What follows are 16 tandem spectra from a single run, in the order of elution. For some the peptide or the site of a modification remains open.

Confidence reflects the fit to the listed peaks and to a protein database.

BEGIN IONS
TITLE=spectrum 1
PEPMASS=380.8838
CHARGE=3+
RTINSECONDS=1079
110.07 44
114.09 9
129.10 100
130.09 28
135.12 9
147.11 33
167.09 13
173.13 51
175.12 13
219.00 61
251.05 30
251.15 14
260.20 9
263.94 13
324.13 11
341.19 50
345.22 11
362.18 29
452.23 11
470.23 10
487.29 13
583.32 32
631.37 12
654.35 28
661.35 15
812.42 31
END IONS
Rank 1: KSISAALEH[+57.0215]K
How sure: 75%
Close rivals: another sequence or form (25%)
Peak annotations: 110.07 [imm(H)], 129.10 [y1-H2O], 130.09 [y1-NH3], 147.11 [y1], 324.13 [EH[+57.0215] internal], 341.19 [y2], 452.23 [y3-H2O], 470.23 [y3], 487.29 [b5], 583.32 [y4], 654.35 [y5], 812.42 [y7]

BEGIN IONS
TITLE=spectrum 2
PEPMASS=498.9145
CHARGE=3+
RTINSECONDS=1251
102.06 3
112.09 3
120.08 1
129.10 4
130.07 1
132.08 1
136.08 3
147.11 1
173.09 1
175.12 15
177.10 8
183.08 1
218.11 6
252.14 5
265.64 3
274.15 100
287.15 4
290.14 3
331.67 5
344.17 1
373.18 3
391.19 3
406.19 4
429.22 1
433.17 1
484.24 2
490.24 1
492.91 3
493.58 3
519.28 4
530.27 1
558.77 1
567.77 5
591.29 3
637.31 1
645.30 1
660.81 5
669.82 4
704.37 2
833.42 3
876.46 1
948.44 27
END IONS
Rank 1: [+57.0215]-FRETLEDTRDR
How sure: 60%
Close rivals: another sequence or form (40%)
Peak annotations: 102.06 [imm(E)], 112.09 [imm(R-NH3)], 120.08 [imm(F)], 175.12 [y1], 177.10 [a1], 265.64 [y4-NH3++], 274.15 [y4++], 290.14 [y2], 331.67 [y5++], 344.17 [b2-NH3], 373.18 [DTR internal], 429.22 [y3-NH3], 490.24 [b3], 492.91 [precursor-H2O+++], 530.27 [y4-NH3], 558.77 [y9-H2O++], 567.77 [y9++], 591.29 [b4], 637.31 [y10-NH3++], 645.30 [y5-NH3], 660.81 [b10++], 704.37 [b5], 833.42 [b6], 948.44 [b7]

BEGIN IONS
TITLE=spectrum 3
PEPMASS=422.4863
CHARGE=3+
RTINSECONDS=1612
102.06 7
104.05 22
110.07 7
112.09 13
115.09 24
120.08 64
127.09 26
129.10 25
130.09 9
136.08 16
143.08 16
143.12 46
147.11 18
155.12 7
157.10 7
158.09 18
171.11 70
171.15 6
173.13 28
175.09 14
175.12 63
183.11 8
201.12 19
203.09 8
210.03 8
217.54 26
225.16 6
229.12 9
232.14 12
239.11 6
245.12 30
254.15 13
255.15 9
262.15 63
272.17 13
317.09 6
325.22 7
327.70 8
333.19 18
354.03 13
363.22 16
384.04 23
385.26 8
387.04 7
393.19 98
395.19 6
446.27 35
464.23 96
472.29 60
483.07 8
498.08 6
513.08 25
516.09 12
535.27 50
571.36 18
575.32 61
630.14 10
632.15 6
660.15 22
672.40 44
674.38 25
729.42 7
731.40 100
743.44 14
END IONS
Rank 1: NSEEFAAAMSR + an iron(III) ion in place of three protons (+52.911 Da) (site open)
How sure: 90%
Protein: Apolipoprotein B-100 (APOB, P04114)
Peak annotations: 102.06 [imm(E)], 104.05 [imm(M)], 112.09 [imm(R-NH3)], 120.08 [imm(F)], 158.09 [y1-NH3], 175.12 [y1], 245.12 [y2-NH3], 262.15 [y2], 384.04 [b3], 393.19 [y3], 464.23 [y4], 513.08 [b4], 535.27 [y5], 632.15 [a5], 660.15 [b5]

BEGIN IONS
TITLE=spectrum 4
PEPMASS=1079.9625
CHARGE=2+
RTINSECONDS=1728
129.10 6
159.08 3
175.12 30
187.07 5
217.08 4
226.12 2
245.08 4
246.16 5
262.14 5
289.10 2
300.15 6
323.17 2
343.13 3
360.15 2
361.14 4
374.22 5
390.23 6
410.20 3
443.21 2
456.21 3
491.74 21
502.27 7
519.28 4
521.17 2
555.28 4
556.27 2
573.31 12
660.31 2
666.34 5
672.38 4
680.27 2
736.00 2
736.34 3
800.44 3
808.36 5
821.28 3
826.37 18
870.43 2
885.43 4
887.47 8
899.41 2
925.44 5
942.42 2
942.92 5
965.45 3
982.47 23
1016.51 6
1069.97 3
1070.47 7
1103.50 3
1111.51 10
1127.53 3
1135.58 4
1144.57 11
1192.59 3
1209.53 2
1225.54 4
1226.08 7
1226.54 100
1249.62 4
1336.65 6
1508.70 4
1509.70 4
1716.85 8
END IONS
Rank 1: GTDSC[+57.0215]QGDSGGPLVC[+57.0215]FEKDK via the M+2 peak
How sure: 80%
Close rivals: GTDSC[+57.0215]Q[+0.9840]GDSGGPLVC[+57.0215]FEKDK via the M+1 peak (5%)
Deamidation and a 13C precursor both add about 1 Da.
Peak annotations, taking the likeliest candidate: 129.10 [y1-H2O], 159.08 [b2], 262.14 [y2], 343.13 [b4-H2O], 361.14 [b4], 390.23 [y3], 519.28 [y4], 521.17 [b5], 660.31 [y12-NH3++], 666.34 [y5], 808.36 [y6-H2O], 821.28 [b8], 826.37 [y6], 925.44 [y7], 942.42 [y17++], 942.92 [y17++ isotope], 1069.97 [precursor-H2O++], 1070.47 [precursor-NH3++], 1135.58 [y9], 1192.59 [y10], 1249.62 [y11], 1336.65 [y12], 1508.70 [y14], 1509.70 [y14 isotope]

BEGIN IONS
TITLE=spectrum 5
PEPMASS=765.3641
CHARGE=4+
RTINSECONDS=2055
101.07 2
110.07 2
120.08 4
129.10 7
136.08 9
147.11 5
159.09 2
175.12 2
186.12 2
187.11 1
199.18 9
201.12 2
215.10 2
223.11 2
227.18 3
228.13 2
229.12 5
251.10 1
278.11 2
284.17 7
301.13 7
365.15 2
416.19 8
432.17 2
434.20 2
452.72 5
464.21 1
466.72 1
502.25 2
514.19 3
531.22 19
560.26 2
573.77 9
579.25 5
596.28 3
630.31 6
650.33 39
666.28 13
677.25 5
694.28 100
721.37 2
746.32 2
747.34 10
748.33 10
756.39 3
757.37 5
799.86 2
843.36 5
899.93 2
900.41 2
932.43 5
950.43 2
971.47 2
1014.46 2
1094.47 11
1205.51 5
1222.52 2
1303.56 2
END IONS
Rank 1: YHMKADSVVDLLSYNVQGSGETTYDHK via the M+1 peak
How sure: 99%
Calculated mass: 3056.4186 Da | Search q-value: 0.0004 | Protein: Apolipoprotein B-100 (APOB, P04114)
Peak annotations: 101.07 [imm(Q)], 110.07 [imm(H)], 129.10 [y1-H2O], 136.08 [imm(Y)], 147.11 [y1], 284.17 [y2], 301.13 [b2], 365.15 [SYN internal], 432.17 [b3], 464.21 [SYNV internal], 466.72 [b8++], 560.26 [b4], 573.77 [b10++], 630.31 [b11++], 721.37 [b13-H2O++], 746.32 [b6], 747.34 [y6-NH3], 799.86 [y14++], 843.36 [y15++], 899.93 [y16++], 932.43 [b8], 950.43 [y8], 1014.46 [b9-NH3], 1094.47 [y10], 1205.51 [y11-NH3], 1222.52 [y11]

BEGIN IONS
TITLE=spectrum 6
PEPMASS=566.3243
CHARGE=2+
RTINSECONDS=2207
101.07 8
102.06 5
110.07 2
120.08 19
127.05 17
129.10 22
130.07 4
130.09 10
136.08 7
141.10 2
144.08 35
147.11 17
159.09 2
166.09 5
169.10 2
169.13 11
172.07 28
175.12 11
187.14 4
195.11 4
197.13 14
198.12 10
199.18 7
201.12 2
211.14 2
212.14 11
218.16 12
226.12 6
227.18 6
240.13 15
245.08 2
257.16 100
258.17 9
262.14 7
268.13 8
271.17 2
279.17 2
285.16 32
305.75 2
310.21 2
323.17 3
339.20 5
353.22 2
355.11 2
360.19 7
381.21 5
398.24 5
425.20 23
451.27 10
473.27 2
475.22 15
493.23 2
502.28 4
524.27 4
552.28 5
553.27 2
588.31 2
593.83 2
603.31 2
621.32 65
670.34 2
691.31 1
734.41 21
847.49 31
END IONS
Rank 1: [+57.0215]-NIILPVYDK
How sure: 85%
Close rivals: another sequence or form (15%)
Calculated mass: 1130.6336 Da | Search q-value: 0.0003 | Protein: Apolipoprotein B-100 (APOB, P04114)
Peak annotations: 129.10 [y1-H2O], 130.09 [y1-NH3], 136.08 [imm(Y)], 144.08 [a1], 147.11 [y1], 169.13 [PV-CO internal], 172.07 [b1], 197.13 [PV internal], 199.18 [II-CO internal], 211.14 [LP internal], 227.18 [II internal], 257.16 [a2], 262.14 [y2], 268.13 [b2-NH3], 285.16 [b2], 310.21 [LPV internal], 360.19 [PVY internal], 381.21 [b3-NH3], 398.24 [b3], 425.20 [y3], 473.27 [LPVY internal], 475.22 [PVYD internal], 524.27 [y4], 621.32 [y5], 734.41 [y6], 847.49 [y7]

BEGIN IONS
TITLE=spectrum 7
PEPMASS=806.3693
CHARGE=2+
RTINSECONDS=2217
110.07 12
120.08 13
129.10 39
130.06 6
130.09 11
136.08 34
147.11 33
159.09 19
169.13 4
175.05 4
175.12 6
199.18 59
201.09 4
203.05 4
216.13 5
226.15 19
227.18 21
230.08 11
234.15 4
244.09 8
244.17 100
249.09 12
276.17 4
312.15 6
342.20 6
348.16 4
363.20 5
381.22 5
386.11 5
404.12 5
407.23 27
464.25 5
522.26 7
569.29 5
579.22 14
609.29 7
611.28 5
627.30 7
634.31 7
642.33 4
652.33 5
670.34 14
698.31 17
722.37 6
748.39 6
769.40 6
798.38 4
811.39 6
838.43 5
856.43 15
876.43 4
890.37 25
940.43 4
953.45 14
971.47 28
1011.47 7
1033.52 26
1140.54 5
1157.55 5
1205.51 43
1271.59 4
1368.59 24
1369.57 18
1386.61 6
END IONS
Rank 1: M[+15.9949]TS[-18.0106]NFPVDLSDYPK
How sure: 80%
Close rivals: another sequence or form (20%)
Peak annotations: 120.08 [imm(F)], 129.10 [y1-H2O], 130.09 [y1-NH3], 136.08 [imm(Y)], 147.11 [y1], 226.15 [y2-H2O], 244.17 [y2], 249.09 [b2], 312.15 [PVD internal], 407.23 [y3], 522.26 [y4], 579.22 [b5], 609.29 [y5], 627.30 [PVDLSD internal], 722.37 [y6], 890.37 [b8], 1033.52 [y9], 1205.51 [b11], 1368.59 [b12]

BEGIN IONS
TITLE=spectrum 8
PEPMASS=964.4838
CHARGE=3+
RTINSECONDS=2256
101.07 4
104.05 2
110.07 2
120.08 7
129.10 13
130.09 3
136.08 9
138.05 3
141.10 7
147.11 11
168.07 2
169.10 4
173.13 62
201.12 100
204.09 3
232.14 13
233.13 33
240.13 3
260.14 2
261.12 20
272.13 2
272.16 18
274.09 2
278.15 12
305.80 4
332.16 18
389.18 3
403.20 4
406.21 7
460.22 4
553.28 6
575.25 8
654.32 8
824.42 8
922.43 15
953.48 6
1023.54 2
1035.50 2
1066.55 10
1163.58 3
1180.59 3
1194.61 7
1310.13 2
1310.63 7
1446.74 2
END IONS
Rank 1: SLAPYAQDTQEKLN[+0.9840]HQLEGLTFQMK
How sure: 50%
Close rivals: SLAPYAQDTQEKLNHQLEGLTFQMK via the M+1 peak (20%); SLAPYAQ[+0.9840]DTQEKLNHQLEGLTFQMK (10%); SLAPYAQDTQ[+0.9840]EKLNHQLEGLTFQMK (10%)
Protein: Apolipoprotein A-IV (APOA4, P06727)
Peak annotations, taking the likeliest candidate: 101.07 [imm(Q)], 104.05 [imm(M)], 110.07 [imm(H)], 120.08 [imm(F)], 129.10 [y1-H2O], 130.09 [y1-NH3], 136.08 [imm(Y)], 141.10 [AP-CO internal], 147.11 [y1], 169.10 [AP internal], 173.13 [a2], 201.12 [b2], 260.14 [y2-H2O], 261.12 [y2-NH3], 272.16 [b3], 278.15 [y2], 332.16 [APY internal], 389.18 [y3-NH3], 403.20 [APYA internal], 406.21 [y3], 460.22 [PYAQ internal], 553.28 [y4], 575.25 [PYAQD internal], 654.32 [y5], 824.42 [y7], 953.48 [y8], 1023.54 [y17++], 1066.55 [y9], 1180.59 [y20++], 1194.61 [y10], 1310.63 [y22++]

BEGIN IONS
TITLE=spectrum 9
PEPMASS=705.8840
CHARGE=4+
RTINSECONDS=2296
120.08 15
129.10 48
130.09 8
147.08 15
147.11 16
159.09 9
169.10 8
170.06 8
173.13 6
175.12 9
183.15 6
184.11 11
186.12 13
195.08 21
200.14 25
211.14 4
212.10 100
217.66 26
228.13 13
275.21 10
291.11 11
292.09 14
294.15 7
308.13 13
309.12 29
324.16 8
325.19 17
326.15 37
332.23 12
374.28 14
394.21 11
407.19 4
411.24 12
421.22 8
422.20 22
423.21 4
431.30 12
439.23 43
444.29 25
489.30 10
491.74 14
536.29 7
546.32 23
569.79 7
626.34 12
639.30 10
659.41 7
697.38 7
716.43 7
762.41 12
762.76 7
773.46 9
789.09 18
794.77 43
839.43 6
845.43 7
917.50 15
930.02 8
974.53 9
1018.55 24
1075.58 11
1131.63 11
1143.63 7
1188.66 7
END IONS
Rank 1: NPNLPPETVDSLK[+57.0215]NILTSNNIDVKK
How sure: 25%
Close rivals: NPNLPPETVDSLKNILTSNNIDVK[+57.0215]K (20%); NPNLPPETVD[+57.0215]SLKNILTSNNIDVKK (15%); NPNLPPETVDSLKNILTSNNID[+57.0215]VKK (10%); another sequence or form (30%)
The peaks do not settle the modification site.
Peak annotations, taking the likeliest candidate: 129.10 [y1-H2O], 130.09 [y1-NH3], 147.11 [y1], 183.15 [LP-CO internal], 184.11 [a2], 195.08 [b2-NH3], 200.14 [NL-CO internal], 211.14 [LP internal], 212.10 [b2], 228.13 [NL internal], 275.21 [y2], 308.13 [b3-H2O], 309.12 [b3-NH3], 324.16 [PPE internal], 325.19 [PNL internal], 326.15 [b3], 374.28 [y3], 411.24 [a4], 421.22 [b4-H2O], 422.20 [b4-NH3], 439.23 [b4], 489.30 [y4], 536.29 [b5], 639.30 [PPETVD internal], 716.43 [y6], 762.41 [y20+++], 794.77 [y21+++], 917.50 [y8], 930.02 [y16++], 1018.55 [y9], 1131.63 [y10]

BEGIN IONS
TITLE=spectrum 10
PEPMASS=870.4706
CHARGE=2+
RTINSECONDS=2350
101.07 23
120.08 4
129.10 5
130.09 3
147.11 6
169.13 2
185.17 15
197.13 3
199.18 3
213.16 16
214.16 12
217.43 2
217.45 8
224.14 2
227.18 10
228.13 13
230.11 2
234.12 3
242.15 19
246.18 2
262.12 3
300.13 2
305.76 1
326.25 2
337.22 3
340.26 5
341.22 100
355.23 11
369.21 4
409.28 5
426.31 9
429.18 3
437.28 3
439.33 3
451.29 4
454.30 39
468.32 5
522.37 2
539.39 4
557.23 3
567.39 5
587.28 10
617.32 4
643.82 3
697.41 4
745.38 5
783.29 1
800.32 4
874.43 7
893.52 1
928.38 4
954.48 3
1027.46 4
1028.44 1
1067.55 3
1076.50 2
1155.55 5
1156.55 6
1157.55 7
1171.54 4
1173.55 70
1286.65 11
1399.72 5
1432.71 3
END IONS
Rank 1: IVQILPW[+15.9949]EQNEQVK
How sure: 75%
Close rivals: another sequence or form (25%)
Peak annotations: 101.07 [imm(Q)], 129.10 [y1-H2O], 130.09 [y1-NH3], 147.11 [y1], 185.17 [a2], 199.18 [IL-CO internal], 213.16 [b2], 214.16 [QI-CO internal], 227.18 [IL internal], 228.13 [VQ internal], 242.15 [QI internal], 246.18 [y2], 300.13 [PW[+15.9949] internal], 341.22 [b3], 355.23 [QIL internal], 426.31 [a4], 429.18 [PW[+15.9949]E internal], 437.28 [b4-NH3], 454.30 [b4], 539.39 [a5], 557.23 [PW[+15.9949]EQ internal], 567.39 [b5], 587.28 [y9++], 617.32 [y5], 643.82 [y10++], 745.38 [y6], 800.32 [PW[+15.9949]EQNE internal], 874.43 [y7], 1076.50 [y8], 1155.55 [y9-H2O], 1156.55 [y9-H2O isotope], 1157.55 [y9-H2O 2nd isotope], 1173.55 [y9], 1286.65 [y10], 1399.72 [y11]

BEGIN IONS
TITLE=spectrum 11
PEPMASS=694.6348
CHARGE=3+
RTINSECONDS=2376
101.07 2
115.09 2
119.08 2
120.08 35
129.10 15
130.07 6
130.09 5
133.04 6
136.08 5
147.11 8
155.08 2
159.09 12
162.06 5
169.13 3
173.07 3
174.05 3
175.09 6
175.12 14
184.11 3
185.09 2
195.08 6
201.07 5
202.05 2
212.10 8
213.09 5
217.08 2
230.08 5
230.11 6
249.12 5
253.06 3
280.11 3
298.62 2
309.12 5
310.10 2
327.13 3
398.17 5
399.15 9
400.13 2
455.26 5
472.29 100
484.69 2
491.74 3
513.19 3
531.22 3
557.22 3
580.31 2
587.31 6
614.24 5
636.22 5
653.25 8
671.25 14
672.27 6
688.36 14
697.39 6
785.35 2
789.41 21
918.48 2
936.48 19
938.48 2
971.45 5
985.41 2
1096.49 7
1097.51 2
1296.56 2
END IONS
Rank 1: NPDADTGPWC[+57.0215]FTMDPSIR via the M+2 peak
How sure: 95%
Calculated mass: 2078.8826 Da | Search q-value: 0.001 | Protein: Apolipoprotein(a) (LPA, P08519)
Peak annotations: 120.08 [imm(F)], 133.04 [imm(C(cam))], 155.08 [GP internal], 159.09 [imm(W)], 175.12 [y1], 184.11 [a2], 185.09 [PS internal], 195.08 [b2-NH3], 212.10 [b2], 213.09 [PD internal], 217.08 [DT internal], 249.12 [FT internal], 309.12 [b3-H2O], 310.10 [b3-NH3], 327.13 [b3], 398.17 [b4], 399.15 [PDAD internal], 455.26 [y4-NH3], 472.29 [y4], 513.19 [b5], 557.22 [PDADTG internal], 587.31 [y5], 614.24 [b6], 653.25 [b7-H2O], 671.25 [b7]

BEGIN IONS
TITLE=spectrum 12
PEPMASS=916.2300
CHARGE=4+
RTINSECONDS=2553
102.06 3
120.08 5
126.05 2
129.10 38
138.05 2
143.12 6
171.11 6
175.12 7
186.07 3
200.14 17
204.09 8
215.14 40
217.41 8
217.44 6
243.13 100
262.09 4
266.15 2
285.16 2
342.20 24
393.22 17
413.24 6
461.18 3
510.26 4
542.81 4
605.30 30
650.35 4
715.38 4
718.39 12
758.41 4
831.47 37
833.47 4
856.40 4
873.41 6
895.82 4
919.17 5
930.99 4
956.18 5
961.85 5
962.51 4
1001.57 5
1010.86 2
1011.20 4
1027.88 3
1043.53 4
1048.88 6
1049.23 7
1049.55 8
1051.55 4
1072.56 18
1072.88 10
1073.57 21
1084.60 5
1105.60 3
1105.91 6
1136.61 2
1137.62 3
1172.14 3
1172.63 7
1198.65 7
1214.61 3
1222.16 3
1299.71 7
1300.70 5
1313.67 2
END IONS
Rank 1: no peptide assigned

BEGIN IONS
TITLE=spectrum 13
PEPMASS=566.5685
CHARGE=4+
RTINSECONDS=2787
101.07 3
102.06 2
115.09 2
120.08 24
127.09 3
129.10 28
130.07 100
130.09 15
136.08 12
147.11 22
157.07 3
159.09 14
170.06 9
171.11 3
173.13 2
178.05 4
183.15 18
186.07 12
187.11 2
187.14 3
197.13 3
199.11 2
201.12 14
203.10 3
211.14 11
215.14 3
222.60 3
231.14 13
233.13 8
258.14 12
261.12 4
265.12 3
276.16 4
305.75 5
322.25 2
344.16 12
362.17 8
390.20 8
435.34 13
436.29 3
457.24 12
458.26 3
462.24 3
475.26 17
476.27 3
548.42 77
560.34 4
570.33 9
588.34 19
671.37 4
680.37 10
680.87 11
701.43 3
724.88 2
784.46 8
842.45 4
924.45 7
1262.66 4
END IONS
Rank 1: LPYTIITTPPLKDFSLWEK via the M+1 peak
How sure: 99%
Calculated mass: 2261.2348 Da | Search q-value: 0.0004 | Protein: Apolipoprotein B-100 (APOB, P04114)
Peak annotations: 102.06 [imm(E)], 120.08 [imm(F)], 129.10 [y1-H2O], 130.09 [y1-NH3], 136.08 [imm(Y)], 147.11 [y1], 159.09 [imm(W)], 183.15 [a2], 211.14 [b2], 258.14 [y2-H2O], 276.16 [y2], 344.16 [PYT-H2O internal], 362.17 [PYT internal], 436.29 [PPLK internal], 457.24 [b4-H2O], 462.24 [y3], 475.26 [b4], 560.34 [a5], 570.33 [b5-H2O], 588.34 [b5], 671.37 [y11-H2O++], 680.37 [y11++], 680.87 [y11++ isotope], 701.43 [b6], 784.46 [b7-H2O], 924.45 [y7]

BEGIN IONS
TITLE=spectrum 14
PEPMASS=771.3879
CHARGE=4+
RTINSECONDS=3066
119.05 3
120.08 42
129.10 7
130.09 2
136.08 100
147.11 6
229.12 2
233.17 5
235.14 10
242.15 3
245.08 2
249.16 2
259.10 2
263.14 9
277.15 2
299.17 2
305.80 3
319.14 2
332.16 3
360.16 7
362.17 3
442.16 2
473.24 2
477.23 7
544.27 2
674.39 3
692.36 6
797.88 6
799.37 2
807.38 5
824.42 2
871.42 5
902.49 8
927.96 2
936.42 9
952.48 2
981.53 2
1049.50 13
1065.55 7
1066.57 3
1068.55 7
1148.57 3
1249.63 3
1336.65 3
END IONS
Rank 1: VYLQGLIDC[+57.0215]YLFGNSSTVLEDSKSNEK via the M+3 peak
How sure: 90%
Calculated mass: 3078.4856 Da | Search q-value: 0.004 | Protein: Serum amyloid A-4 protein (SAA4, P35542)
Peak annotations: 120.08 [imm(F)], 129.10 [y1-H2O], 130.09 [y1-NH3], 136.08 [imm(Y)], 147.11 [y1], 229.12 [ID internal], 235.14 [a2], 242.15 [LQ internal], 245.08 [ED internal], 249.16 [YL-CO internal], 259.10 [GNS internal], 263.14 [b2], 277.15 [YL internal], 299.17 [LQG internal], 477.23 [y4], 544.27 [b5-NH3], 674.39 [b6], 692.36 [y6], 797.88 [y15++], 807.38 [y7], 871.42 [y16++], 902.49 [b8], 927.96 [y17++], 936.42 [y8], 1049.50 [y9], 1148.57 [y10], 1249.63 [y11], 1336.65 [y12]

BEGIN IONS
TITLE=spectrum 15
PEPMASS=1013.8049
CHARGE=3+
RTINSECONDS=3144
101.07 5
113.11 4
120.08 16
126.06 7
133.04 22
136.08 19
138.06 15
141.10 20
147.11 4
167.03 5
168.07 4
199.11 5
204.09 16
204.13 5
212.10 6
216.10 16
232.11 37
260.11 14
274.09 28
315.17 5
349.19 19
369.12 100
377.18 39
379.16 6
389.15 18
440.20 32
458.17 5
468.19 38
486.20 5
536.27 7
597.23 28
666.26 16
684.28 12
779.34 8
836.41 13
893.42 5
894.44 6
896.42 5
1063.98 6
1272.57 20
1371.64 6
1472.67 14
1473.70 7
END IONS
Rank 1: EPC[+57.0215]VESLVSQYFQTVTD[+57.0215]YGKDLM[+15.9949]EK
How sure: 20%
Close rivals: EPC[+57.0215]VESLVSQYFQTVTDYGK[+57.0215]DLM[+15.9949]EK (10%); another sequence or form (70%)
The peaks do not settle the modification site.
Peak annotations, taking the likeliest candidate: 101.07 [imm(Q)], 120.08 [imm(F)], 133.04 [imm(C(cam))], 136.08 [imm(Y)], 147.11 [y1], 199.11 [a2], 212.10 [y3++], 216.10 [SQ internal], 232.11 [C[+57.0215]V-CO internal], 260.11 [C[+57.0215]V internal], 315.17 [VSQ internal], 349.19 [YGK internal], 369.12 [b3-H2O], 377.18 [FQT internal], 379.16 [SQY internal], 389.15 [C[+57.0215]VE internal], 468.19 [b4-H2O], 486.20 [b4], 536.27 [y4], 597.23 [b5-H2O], 836.41 [y7], 896.42 [b8-H2O], 1272.57 [y10], 1371.64 [y11], 1472.67 [y12]

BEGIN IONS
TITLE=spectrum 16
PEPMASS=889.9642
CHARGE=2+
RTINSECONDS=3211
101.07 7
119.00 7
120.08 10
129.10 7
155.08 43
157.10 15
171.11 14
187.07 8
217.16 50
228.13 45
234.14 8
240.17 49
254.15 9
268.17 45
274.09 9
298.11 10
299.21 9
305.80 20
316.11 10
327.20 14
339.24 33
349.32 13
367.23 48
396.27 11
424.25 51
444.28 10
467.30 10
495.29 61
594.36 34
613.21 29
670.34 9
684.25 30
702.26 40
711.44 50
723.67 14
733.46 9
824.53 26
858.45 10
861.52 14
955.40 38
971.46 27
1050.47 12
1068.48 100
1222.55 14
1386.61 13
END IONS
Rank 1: EGEEADAPGVIPGIVGAVV
How sure: 90%
Calculated mass: 1777.9098 Da | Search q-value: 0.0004 | Protein: CD99 antigen (CD99, P14209)
Peak annotations: 187.07 [b2], 217.16 [y2], 228.13 [VGA internal], 254.15 [PGV internal], 268.17 [IPG internal], 298.11 [b3-H2O], 316.11 [b3], 327.20 [y4-H2O], 367.23 [PGVI internal], 424.25 [PGIVG internal], 444.28 [y5], 495.29 [PGIVGA internal], 613.21 [b6-H2O], 684.25 [b7-H2O], 702.26 [b7], 711.44 [y8], 824.53 [y9], 955.40 [b10], 1050.47 [b11-H2O], 1068.48 [b11], 1222.55 [b13]

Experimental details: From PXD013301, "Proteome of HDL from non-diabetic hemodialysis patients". Derived from Homo sapiens. The study characterises the protein composition of HDL particles isolated from plasma of non-diabetic hemodialysis patients and compares it with HDL from healthy potential kidney donors. Label-free quantification identifies HDL proteins that are more or less abundant in hemodialysis patients. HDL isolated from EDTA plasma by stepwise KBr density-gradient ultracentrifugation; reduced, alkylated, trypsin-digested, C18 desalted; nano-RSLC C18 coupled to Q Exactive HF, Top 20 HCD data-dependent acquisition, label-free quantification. Digestion was done with trypsin.